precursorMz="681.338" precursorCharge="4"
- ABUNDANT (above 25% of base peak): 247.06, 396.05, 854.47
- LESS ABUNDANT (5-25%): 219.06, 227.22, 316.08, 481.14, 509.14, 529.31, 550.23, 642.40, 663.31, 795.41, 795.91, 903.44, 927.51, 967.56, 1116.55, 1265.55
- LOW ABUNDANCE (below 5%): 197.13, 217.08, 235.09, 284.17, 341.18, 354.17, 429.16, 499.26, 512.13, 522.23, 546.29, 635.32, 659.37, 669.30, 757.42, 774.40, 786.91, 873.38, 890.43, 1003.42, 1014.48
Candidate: ESGLNWADFLPEGEHLPAFISQHK
Chance of being right: 0.90
Runners-up: none
Intensity explained: 17% | Bond coverage: 6 of 23 | Taxon: Danio rerio
Assigned peaks: 217.08 b2; 284.17 y2; 499.26 y4; 669.30 b6-H2O; 795.41 y14^2; 795.91 y14^2 13C; 873.38 b8; 927.51 y8; 1003.42 b9-NH3

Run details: The sample was sourced from Danio rerio. Proteolysis was carried out with trypsin. Peptide fragmentation: HCD.